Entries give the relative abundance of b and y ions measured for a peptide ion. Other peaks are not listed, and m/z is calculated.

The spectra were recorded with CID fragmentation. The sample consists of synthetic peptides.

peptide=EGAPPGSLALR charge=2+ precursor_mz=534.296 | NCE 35
175.12 2 y1
187.07 1 b2
258.11 1 b3
280.18 1 y5^2
288.20 3 y2
355.16 1 b4
357.22 1 y7^2
359.24 4 y3
405.75 100 y8^2
441.26 3 y9^2
452.21 1 b5
469.77 1 y10^2
472.32 4 y4
509.24 1 b6
559.36 2 y5
596.27 1 b7
616.38 2 y6
709.35 1 b8
713.43 8 y7
780.39 1 b9
810.48 7 y8
881.52 1 y9
893.47 1 b10
938.54 1 y10

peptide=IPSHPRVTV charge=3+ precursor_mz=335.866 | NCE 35
110.07 1 H immonium
118.09 1 y1
211.14 1 b2
218.12 1 b4^2
219.13 1 y2
237.66 1 y4^2
266.65 1 b5^2
286.18 4 y5^2
298.18 4 b3
318.20 1 y3
344.70 1 b6^2
354.71 2 y6^2
394.23 1 b7^2
398.23 5 y7^2
435.24 1 b4
444.76 1 b8^2
446.75 100 y8^2
474.30 1 y4
532.29 1 b5
571.36 2 y5
708.42 1 y6
795.45 1 y7

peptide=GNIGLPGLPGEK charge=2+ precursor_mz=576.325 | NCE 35
172.07 1 b2
276.16 1 y2
285.16 3 b3
300.67 1 y6^2
333.18 1 y3
342.18 2 b4
349.20 1 y7^2
405.74 1 y8^2
430.23 14 y4
434.25 1 y9^2
455.26 40 b5
490.79 7 y10^2
543.31 1 y5
552.31 1 b6
600.34 2 y6
609.34 1 b7
697.39 100 y7
722.42 11 b8
810.47 5 y8
819.47 1 b9
867.49 21 y9
876.49 1 b10
980.58 1 y10
1005.54 1 b11

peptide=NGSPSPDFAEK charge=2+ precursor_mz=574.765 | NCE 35
172.07 5 b2
259.10 20 b3
276.16 1 y2
305.15 1 y5^2
347.19 1 y3
356.16 3 b4
397.19 1 y7^2
443.19 1 b5
445.72 17 y8^2
489.23 5 y9^2
494.26 1 y4
517.74 3 y10^2
540.24 1 b6
609.29 1 y5
655.27 1 b7
706.34 4 y6
793.37 3 y7
802.34 1 b8
873.37 1 b9
890.43 100 y8
977.46 3 y9
1002.42 1 b10
1034.48 1 y10

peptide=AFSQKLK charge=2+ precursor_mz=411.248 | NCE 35
147.11 23 y1
219.11 26 b2
258.68 5 y4^2
260.20 14 y2
281.65 7 b5^2
302.19 13 y5^2
306.14 13 b3
338.19 5 b6^2
375.73 48 y6^2
388.29 42 y3
434.20 6 b4
516.35 10 y4
562.30 13 b5
603.38 100 y5
675.38 25 b6
750.45 4 y6

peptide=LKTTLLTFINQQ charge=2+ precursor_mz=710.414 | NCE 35
242.19 4 b2
275.14 7 y2
343.23 2 b3
386.25 1 b7^2
389.18 29 y3
444.28 6 b4
502.26 18 y4
516.33 1 b9^2
557.37 30 b5
573.35 2 b10^2
637.38 11 b11^2
649.33 51 y5
653.87 4 y11^2
670.45 100 b6
750.38 78 y6
771.50 60 b7
863.46 36 y7
918.57 30 b8
976.55 8 y8
1031.65 63 b9
1077.59 3 y9
1145.69 20 b10
1178.64 10 y10
1273.75 28 b11
1306.74 1 y11

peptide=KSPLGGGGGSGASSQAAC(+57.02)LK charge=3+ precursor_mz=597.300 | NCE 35
216.13 3 b2
242.15 6 b5^2
246.14 1 y4^2
260.20 20 y2
299.17 3 b7^2
313.19 5 b3
327.68 2 b8^2
345.68 4 y6^2
356.19 5 b9^2
389.20 18 y7^2
420.23 84 y3
426.27 15 b4
428.22 8 b11^2
432.72 17 y8^2
463.74 37 b12^2
468.23 12 y9^2
483.29 17 b5
491.26 79 y4
496.75 25 y10^2
507.25 26 b13^2
540.26 14 y11^2
540.31 14 b6
550.77 45 b14^2
562.30 90 y5
614.80 57 b15^2
650.32 100 b16^2
654.30 7 y15^2
654.36 7 b8
682.81 17 y16^2
685.84 95 b17^2
690.36 33 y6
711.38 9 b9
739.36 6 y17^2
765.85 54 b18^2
777.39 48 y7
787.88 33 y18^2
798.41 35 b10
822.39 75 b19^2
831.40 23 y19^2
855.43 9 b11
864.42 47 y8
926.47 17 b12
935.46 2 y9
992.48 4 y10
1013.50 7 b13
1079.52 3 y11
1100.53 5 b14
1193.56 1 y13

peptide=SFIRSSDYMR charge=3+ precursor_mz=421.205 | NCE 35
175.12 1 y1
235.11 10 b2
235.12 10 y3^2
252.65 1 b4^2
292.63 1 y4^2
296.17 1 b5^2
306.16 1 y2
336.14 1 y5^2
339.68 1 b6^2
348.19 1 b3
379.66 1 y6^2
397.20 3 b7^2
457.71 4 y7^2
469.22 2 y3
478.73 4 b8^2
504.29 1 b4
514.25 100 y8^2
544.25 1 b9^2
584.25 2 y4
587.79 4 y9^2
591.32 1 b5
671.28 1 y5
678.36 1 b6
758.31 1 y6
793.38 1 b7
956.45 1 b8

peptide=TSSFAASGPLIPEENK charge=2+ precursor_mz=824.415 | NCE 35
261.16 2 y2
276.12 1 b3
390.20 2 y3
423.19 1 b4
470.26 1 y8^2
494.22 2 b5
519.24 1 y4
542.29 1 y10^2
565.26 2 b6
613.32 2 y12^2
616.29 100 y5
652.29 3 b7
686.86 3 y13^2
709.32 6 b8
729.38 6 y6
730.38 4 y14^2
806.37 43 b9
842.46 1 y7
919.45 4 b10
939.51 13 y8
996.54 20 y9
1032.54 68 b11
1083.57 15 y10
1129.59 1 b12
1154.61 11 y11
1225.64 5 y12
1258.63 2 b13
1372.71 2 y13
1387.67 3 b14
1501.72 3 b15

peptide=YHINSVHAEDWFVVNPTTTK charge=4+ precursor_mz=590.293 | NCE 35
175.11 1 y3^2
248.16 1 y2
274.16 2 y5^2
284.48 1 b7^3
301.13 1 b2
308.15 1 b5^2
308.16 1 b8^3
331.18 7 y6^2
349.21 1 y3
351.17 1 b9^3
380.71 11 y7^2
389.51 1 b10^3
414.21 1 b3
426.21 1 b7^2
430.25 4 y8^2
450.26 1 y4
451.54 1 b11^3
461.73 1 b8^2
503.78 2 y9^2
526.25 1 b9^2
528.26 1 b4
547.31 29 y5
566.61 16 b14^3
581.96 2 y15^3
596.82 1 y10^2
604.62 2 b15^3
615.29 1 b5
636.97 1 b16^3
654.34 1 y11^2
661.35 36 y6
670.65 1 b17^3
676.80 12 b11^2
714.36 1 b6
718.86 1 y12^2
732.37 1 y19^3
738.02 2 b19^3
750.34 85 b12^2
754.38 2 y13^2
760.42 26 y7
799.87 100 b13^2
849.41 14 b14^2
859.49 5 y8
872.44 1 y15^2
906.43 3 b15^2
922.45 1 b8
1005.48 1 b17^2
1006.56 1 y9
1029.52 1 y18^2
1051.50 1 b9
1166.52 1 b10
1352.60 1 b11
1499.67 1 b12

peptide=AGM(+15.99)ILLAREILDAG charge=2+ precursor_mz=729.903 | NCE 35
262.10 3 y3
276.10 1 b3
375.19 8 y4
387.21 1 y7^2
389.19 1 b4
421.75 1 b8^2
479.27 1 y9^2
486.27 3 b9^2
488.27 1 y5
502.27 4 b5
542.81 24 b10^2
599.35 18 b11^2
615.35 7 b6
617.31 2 y6
656.87 100 b12^2
665.87 1 y12^2
686.39 6 b7
692.39 84 b13^2
694.38 1 y13^2
773.42 5 y7
842.49 5 b8
844.45 7 y8
957.54 5 y9
971.53 8 b9
1070.62 2 y10
1084.62 33 b10
1183.70 1 y11
1197.70 23 b11
1312.73 1 b12
1330.74 1 y12

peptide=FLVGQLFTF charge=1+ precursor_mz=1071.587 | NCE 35
360.23 6 b3
414.20 2 y3
417.25 2 b4
527.29 3 y4
545.31 24 b5
655.34 2 y5
658.39 37 b6
712.37 10 y6
805.46 62 b7
811.43 28 y7
906.51 100 b8
924.52 9 y8

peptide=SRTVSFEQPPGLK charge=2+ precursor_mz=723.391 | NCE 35
244.14 2 b2
260.20 2 y2
317.22 3 y3
320.19 1 y6^2
345.19 2 b3
404.20 1 b7^2
414.27 15 y4
444.26 3 b4
458.25 1 y8^2
468.23 1 b8^2
511.32 58 y5
516.76 1 b9^2
531.29 3 b5
551.30 2 y10^2
565.29 2 b10^2
593.80 3 b11^2
639.38 10 y6
650.34 8 b12^2
678.36 9 b6
768.43 3 y7
807.40 47 b7
915.49 5 y8
935.46 100 b8
1002.53 6 y9
1032.51 9 b9
1101.59 3 y10
1129.56 1 b10
1186.59 7 b11
1202.64 7 y11
1299.67 13 b12